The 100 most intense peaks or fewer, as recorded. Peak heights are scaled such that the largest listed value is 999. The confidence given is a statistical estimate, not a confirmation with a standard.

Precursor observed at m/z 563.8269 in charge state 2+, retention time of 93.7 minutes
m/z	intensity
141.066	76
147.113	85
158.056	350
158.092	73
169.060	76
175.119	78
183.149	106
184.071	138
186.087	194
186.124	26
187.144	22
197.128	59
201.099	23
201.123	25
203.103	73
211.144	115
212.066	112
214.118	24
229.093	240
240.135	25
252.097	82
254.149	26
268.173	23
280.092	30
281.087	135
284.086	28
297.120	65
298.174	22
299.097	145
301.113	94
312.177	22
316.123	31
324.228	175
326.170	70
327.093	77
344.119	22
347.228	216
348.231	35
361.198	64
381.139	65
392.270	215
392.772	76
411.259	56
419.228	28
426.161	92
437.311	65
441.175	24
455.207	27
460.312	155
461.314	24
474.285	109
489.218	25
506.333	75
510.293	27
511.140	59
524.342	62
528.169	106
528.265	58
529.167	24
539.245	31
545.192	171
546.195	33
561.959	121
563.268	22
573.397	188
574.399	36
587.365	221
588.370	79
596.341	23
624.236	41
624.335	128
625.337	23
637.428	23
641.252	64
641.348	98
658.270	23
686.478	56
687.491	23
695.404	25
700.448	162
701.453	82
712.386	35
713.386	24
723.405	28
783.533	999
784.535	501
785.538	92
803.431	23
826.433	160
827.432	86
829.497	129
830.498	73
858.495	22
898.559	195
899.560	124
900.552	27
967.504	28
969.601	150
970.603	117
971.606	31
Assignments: y(1) 147.113 | y(3) 347.228 | y(4) 460.312 | y(5) 573.397 | y(6) 686.478 | y(7) 783.533 | y(7)(2+) 392.270 | y(8) 898.559 | y(9) 969.601 | b(1) 158.056 | b(2) 229.093 | b(3) 344.119 | b(4) 441.175 | b(2)-17 212.066 | b(3)-17 327.093 | a(2) 201.099 | a(3) 316.123 | int. PIL 324.228 | int. DPI 326.170 | int. PILI 437.311 | int. PILIS 524.342 | int. PILISL 637.428 | y(3) 13C 348.231 | y(7)(2+) 13C 392.772 | y(4) 13C 461.314 | y(5) 13C 574.399 | y(7) 13C 784.535 | y(7) 13C2 785.538 | y(8) 13C 899.560 | y(9) 13C 970.603 | y(9) 13C2 971.606
Top hit: [+43.0058]-NADPILISLK (99%)
Modifications: carbamylation on the N-terminus | Molecular formula: C50H87N13O16 | Theoretical neutral mass: 1125.6394 Da | Mass error: -0.1 ppm | Bonds covered: 8 of 9 | Source protein: Coronin-1C (CORO1C, Q9ULV4) | Protein's organism: Homo sapiens | Residues the ladder does not order: S8-L9

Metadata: Sample from Homo sapiens. Conditions of this sample: strain: NB4; material: cells; medium: RPMI-1640; method: label-free nanoLC-MS/MS, Q Exactive, Top10 HCD. Digested with trypsin. Fragment ions were generated by HCD.